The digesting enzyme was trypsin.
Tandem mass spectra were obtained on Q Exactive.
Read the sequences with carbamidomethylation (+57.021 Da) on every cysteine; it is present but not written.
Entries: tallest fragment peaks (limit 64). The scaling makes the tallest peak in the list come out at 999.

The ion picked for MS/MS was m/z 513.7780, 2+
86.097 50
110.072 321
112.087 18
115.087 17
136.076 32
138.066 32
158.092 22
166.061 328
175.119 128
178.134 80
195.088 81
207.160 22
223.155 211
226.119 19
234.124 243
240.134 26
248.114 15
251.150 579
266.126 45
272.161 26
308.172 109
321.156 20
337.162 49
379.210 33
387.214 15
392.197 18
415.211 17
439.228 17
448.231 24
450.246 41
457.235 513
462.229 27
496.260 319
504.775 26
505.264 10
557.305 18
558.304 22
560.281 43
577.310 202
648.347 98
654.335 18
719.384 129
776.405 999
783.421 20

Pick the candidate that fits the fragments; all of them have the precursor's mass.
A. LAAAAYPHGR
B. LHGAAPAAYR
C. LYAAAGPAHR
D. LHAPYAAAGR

B fits best.

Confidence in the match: 99%
Matched peaks:
| m/z | ion |
|---|---|
| 86.097 | imm L/I |
| 110.072 | imm H |
| 112.087 | imm R-NH3 |
| 136.076 | imm Y |
| 158.092 | y1-NH3 |
| 175.119 | y1 |
| 195.088 | int. HG |
| 223.155 | a2 |
| 240.134 | int. AAP |
| 251.150 | b2 |
| 266.126 | int. HGA |
| 308.172 | b3 |
| 321.156 | y2-NH3 |
| 337.162 | int. HGAA |
| 379.210 | b4 |
| 392.197 | y3-NH3 |
| 450.246 | b5 |
| 457.235 | y9^2+ |
| 504.775 | parent-H2O^2+ |
| 505.264 | parent-NH3^2+ |
| 560.281 | y5-NH3 |
| 577.310 | y5 |
| 648.347 | y6 |
| 719.384 | y7 |
| 776.405 | y8 |